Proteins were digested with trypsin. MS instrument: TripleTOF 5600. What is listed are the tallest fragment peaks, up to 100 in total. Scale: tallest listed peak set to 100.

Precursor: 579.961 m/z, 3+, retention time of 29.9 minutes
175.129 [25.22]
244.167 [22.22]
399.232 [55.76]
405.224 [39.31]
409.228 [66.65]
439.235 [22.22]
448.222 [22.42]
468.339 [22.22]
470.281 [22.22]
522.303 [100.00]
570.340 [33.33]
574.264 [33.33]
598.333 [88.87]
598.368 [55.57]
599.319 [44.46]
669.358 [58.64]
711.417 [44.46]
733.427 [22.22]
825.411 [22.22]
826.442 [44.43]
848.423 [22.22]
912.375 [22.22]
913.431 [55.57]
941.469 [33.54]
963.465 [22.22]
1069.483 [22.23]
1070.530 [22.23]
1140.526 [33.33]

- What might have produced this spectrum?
  1) RLEAQLDDQM(+15.99)IAYR (almost certain)

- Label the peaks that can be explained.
  399.23 b3, 405.22 b7-NH3²⁺, 409.23 y3, 470.28 b4, 522.30 y4, 570.34 a5, 574.26 parent-NH3³⁺, 598.33 b5, 669.36 y5, 711.42 b6, 826.44 b7, 848.42 y7-CH4SO, 941.47 b8, 963.47 y8-CH4SO, 1140.53 y9